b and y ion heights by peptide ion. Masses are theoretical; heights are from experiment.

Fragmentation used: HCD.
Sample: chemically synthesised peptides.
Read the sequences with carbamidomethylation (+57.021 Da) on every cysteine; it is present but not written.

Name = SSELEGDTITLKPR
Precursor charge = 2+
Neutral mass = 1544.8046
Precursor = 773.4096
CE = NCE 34
	175.119   100 y1
	1000.579   75 y9
	1129.621   54 y10
	304.114   33 b3
	614.398   29 y5
	828.530   28 y7
	272.172   19 y2
	400.267   17 y3
	1242.705   14 y11
	686.354   12 b13^2
	175.071   11 b2
	727.482   10 y6
	513.351   10 y4
	943.557   9 y8
	621.856   8 y11^2
$$$$

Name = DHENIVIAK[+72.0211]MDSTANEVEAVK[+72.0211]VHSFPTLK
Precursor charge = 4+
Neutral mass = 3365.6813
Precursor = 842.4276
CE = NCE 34
	708.331   100 b6
	609.263   92 b5
	892.438   80 b23^3
	892.452   80 b8
	821.415   70 b7
	829.457   51 y7
	1128.641   49 y9
	1427.789   45 y12
	458.297   44 y4
	1092.568   39 b9
	496.179   36 b4
	1298.747   36 y11
	928.525   30 y8
	1227.710   29 y10
	692.398   23 y6
	1526.858   21 y13
	1072.547   20 y19^2
	253.093   18 b2
	885.475   17 y15^2
	763.932   16 y13^2
	382.136   16 b3
	605.366   14 y5
	147.113   13 y1
	920.994   13 y16^2
	1138.067   12 y20^2
	714.398   12 y12^2
	260.197   11 y2
	1015.034   10 y18^2
	971.518   9 y17^2
	828.454   8 y14^2
	649.877   8 y11^2
	1769.943   6 y15
	546.788   6 b9^2
	690.321   5 b18^3
	1223.609   5 b10
	354.669   5 b6^2
	1338.636   5 b11
	1655.900   5 y14
	614.358   4 y10^2
	361.245   3 y3
	1238.125   3 y21^2
	1840.980   3 y16
	564.824   2 y9^2
	305.135   2 b5^2
	1273.644   2 y22^2
	763.861   2 b13^2
	411.211   2 b7^2
$$$$

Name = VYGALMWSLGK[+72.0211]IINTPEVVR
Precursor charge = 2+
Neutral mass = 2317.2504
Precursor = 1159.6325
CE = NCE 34
	1297.747   100 y11
	175.119   65 y1
	599.351   63 y5
	1497.864   60 y13
	320.160   48 b3
	927.526   48 y8
	1040.610   47 y9
	814.442   45 y7
	1410.832   31 y12
	1683.943   29 y14
	263.139   26 b2
	700.399   23 y6
	1240.726   21 y10
	391.198   20 b4
	504.282   19 b5
	1816.967   17 b16
	373.256   14 y3
	1814.983   11 y15
	274.187   10 y2
$$$$

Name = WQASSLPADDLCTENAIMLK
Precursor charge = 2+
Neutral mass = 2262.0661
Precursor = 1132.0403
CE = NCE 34
	315.145   100 b2
	1590.750   99 y14
	386.182   39 b3
	391.237   30 y3
	689.401   25 y6
	1079.522   20 y9
	919.492   17 y8
	260.197   15 y2
	504.321   15 y4
	1192.606   14 y10
	1422.660   13 y12
	147.113   13 y1
	673.330   10 b6
	575.359   10 y5
	1307.633   8 y11
	818.444   8 y7
	473.214   8 b4
	1703.834   8 y15
	795.879   8 y14^2
	1493.697   6 y13
	1445.637   5 b13
$$$$

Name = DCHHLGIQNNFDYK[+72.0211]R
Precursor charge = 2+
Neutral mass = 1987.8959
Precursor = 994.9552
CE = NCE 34
	1326.644   100 y10
	1439.728   53 y11
	538.298   36 y3
	175.119   29 y1
	1156.538   21 y8
	1576.787   18 y12
	720.288   17 b6
	788.897   17 y12^2
	1028.480   14 y7
	1269.622   10 y9
	857.426   8 y13^2
	653.325   6 y4
$$$$

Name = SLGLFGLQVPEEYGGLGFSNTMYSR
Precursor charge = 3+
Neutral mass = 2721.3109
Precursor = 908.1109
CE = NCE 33
	1062.467   100 y9
	858.377   53 y7
	1005.446   29 y8
	1289.594   26 y12
	771.345   19 y6
	915.530   18 b9
	425.214   15 y3
	258.145   15 b3
	175.119   14 y1
	1232.573   13 y11
	556.255   11 y4
	201.123   10 b2
	816.461   10 b8
	262.151   10 y2
	657.302   9 y5
	1175.551   9 y10
	1452.658   9 y13
	1490.753   8 b14
	904.401   6 y16^2
	1807.796   6 y16
	371.229   5 b4
	688.403   5 b7
	1270.668   5 b12
	1176.552   5 y21^2
	575.319   4 b6
	518.297   4 b5
	1547.774   3 b15
	1581.700   3 y14
	1141.625   3 b11
	1710.743   2 y15
	953.936   2 y17^2
	588.279   1 y10^2
$$$$

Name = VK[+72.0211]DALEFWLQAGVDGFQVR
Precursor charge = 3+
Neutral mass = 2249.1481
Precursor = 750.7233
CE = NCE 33
	877.453   100 y8
	948.490   76 y9
	606.336   60 y5
	721.363   51 y6
	1076.548   41 y10
	875.451   38 b7
	728.383   22 b6
	1061.530   19 b8
	175.119   18 y1
	820.431   17 y7
	1189.632   11 y11
	415.219   10 b3
	599.340   9 b5
	300.192   8 b2
	486.256   8 b4
	402.246   8 y3
	531.269   6 b8^2
	300.174   6 b5^2
	274.187   6 y2
	549.314   5 y4
	1174.614   4 b9
	587.811   2 b9^2
	1375.712   2 y12
	438.229   2 b7^2
	538.778   2 y10^2
$$$$

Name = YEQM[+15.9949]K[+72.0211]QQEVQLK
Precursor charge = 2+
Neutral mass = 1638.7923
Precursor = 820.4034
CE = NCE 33
	147.113   100 y1
	260.197   72 y2
	616.366   41 y5
	293.113   25 b2
	744.425   25 y6
	1072.600   18 y8
	487.324   18 y4
	421.172   16 b3
	872.484   15 y7
	388.255   15 y3
$$$$

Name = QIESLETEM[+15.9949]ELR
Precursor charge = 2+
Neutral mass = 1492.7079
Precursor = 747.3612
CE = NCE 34
	801.399   100 b7
	930.441   52 b8
	371.193   40 b3
	175.119   25 y1
	242.150   3 b2
	288.203   2 y2
$$$$